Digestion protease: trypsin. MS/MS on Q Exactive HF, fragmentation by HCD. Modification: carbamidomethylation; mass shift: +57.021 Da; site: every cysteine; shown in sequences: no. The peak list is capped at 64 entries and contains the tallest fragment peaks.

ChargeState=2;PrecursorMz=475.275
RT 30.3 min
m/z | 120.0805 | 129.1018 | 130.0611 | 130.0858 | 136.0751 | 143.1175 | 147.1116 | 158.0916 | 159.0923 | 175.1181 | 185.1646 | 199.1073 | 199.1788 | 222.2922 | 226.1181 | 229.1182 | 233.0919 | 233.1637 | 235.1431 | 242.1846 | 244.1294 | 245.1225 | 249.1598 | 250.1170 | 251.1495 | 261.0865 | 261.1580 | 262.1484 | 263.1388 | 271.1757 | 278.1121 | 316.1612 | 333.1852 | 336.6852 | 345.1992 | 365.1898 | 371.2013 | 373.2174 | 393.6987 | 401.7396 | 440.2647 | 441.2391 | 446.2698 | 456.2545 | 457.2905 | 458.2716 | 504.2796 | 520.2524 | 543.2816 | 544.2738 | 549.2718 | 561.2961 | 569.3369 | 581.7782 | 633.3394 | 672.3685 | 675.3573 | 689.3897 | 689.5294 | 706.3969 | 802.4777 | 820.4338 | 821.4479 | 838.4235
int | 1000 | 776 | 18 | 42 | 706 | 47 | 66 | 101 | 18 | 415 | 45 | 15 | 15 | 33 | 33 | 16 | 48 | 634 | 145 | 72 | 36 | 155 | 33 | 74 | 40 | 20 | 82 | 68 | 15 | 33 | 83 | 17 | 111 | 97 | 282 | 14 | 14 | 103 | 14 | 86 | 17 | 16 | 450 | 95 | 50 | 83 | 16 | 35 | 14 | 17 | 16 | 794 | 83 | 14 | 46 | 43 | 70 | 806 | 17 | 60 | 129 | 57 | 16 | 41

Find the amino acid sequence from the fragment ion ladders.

The precursor sits at m/z 475.275 with charge 2+, so the neutral mass is 948.535 Da.

y-ion series, C-terminus onward, starting at 19.018 (water plus a proton):
y1 175.1181: +156.1003 = R
y2 262.1484: +87.0303 = S
y3 333.1852: +71.0368 = A
y4 446.2698: +113.0846 = L/I
y5 561.2961: +115.0263 = D
y6 689.3897: +128.0936 = K
y7 802.4777: +113.0880 = L/I
Taking the last y ion from MH+ leaves 147.07 = F

b series, reading in from the N-terminus, initial value a proton (1.007):
b2 261.1580: +260.1507 = a gap consistent with F + L/I
b4 504.2796: +243.1216 = a gap consistent with D + K, or R + S

FLKDLASR matches; calculated mass 948.539 Da. Caveat: nothing in these steps tells L from I.

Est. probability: 99%
Identified fragments:
120.0805 → immonium F
158.0916 → y1-NH3
175.1181 → y1
229.1182 → internal DL
233.1637 → a2
242.1846 → internal LK
244.1294 → b4-NH3++
245.1225 → y2-NH3
261.1580 → b2
262.1484 → y2
316.1612 → y3-NH3
333.1852 → y3
336.6852 → y6-NH3++
345.1992 → y6++
401.7396 → y7++
446.2698 → y4
504.2796 → b4
543.2816 → y5-H2O
544.2738 → y5-NH3
561.2961 → y5
672.3685 → y6-NH3
689.3897 → y6
802.4777 → y7